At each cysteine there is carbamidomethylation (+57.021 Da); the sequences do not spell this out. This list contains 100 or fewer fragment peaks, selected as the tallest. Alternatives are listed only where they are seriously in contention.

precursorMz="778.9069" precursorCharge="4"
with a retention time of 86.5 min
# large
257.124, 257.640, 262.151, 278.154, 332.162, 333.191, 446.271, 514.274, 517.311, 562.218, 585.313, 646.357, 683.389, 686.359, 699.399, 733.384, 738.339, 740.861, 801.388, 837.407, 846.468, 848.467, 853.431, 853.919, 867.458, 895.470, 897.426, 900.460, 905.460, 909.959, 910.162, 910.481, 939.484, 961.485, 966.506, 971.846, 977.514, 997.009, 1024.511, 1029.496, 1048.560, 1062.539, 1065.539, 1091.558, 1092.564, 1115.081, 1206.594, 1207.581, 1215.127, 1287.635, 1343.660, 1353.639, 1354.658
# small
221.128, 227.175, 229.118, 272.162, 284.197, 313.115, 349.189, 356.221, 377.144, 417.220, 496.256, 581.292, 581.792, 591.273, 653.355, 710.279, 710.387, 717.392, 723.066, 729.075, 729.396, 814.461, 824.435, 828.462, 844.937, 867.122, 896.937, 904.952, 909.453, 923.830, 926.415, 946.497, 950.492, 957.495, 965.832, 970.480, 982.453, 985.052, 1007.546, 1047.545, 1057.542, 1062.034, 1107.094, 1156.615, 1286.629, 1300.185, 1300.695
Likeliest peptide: AQGSGLGLSIVHAIVTQHGGSLEVDTAPGGGAR [0.99]
Mods: none | Error: -2.4 ppm | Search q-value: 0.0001 | Protein's organism: Myxococcus xanthus | Residues the ladder does not order: A1-Q2, G5-L8, S9-I10, V15-Q17, G20-L22, G29-R33
Ion assignments: 257.124 b3; 257.640 y6++; 284.197 int LGL; 417.220 y5; 496.256 b6-H2O; 514.274 y6; 585.313 y7; 686.359 y8; 740.861 y16++; 801.388 y9; 867.122 b27+++; 867.458 b10-NH3; 900.460 y10; 904.952 y19++; 905.460 y19++ isotope; 923.830 y29+++; 961.485 y20++; 971.846 y31+++; 977.514 b21-NH3++; 997.009 y21++; 1029.496 y11; 1065.539 y22++; 1107.094 b23++; 1115.081 y23++; 1156.615 b24++; 1215.127 y25++; 1286.629 y14; 1287.635 y14 isotope; 1300.185 b27++; 1300.695 b27++ isotope; 1343.660 y15

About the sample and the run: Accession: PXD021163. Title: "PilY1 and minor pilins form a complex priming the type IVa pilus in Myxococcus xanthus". The sample originates from Myxococcus xanthus DK 1622. Cells lysed in 2% SLS at 95 °C, reduced (TCEP), alkylated (iodoacetamide), acetone precipitated, trypsin digested, C18 desalted; nanoLC C18 120 min gradient on Q Exactive Plus, data-dependent MS/MS, label-free quantification (iBAQ). Sample details: strain: DK1622 derivative. Protein cleavage by trypsin.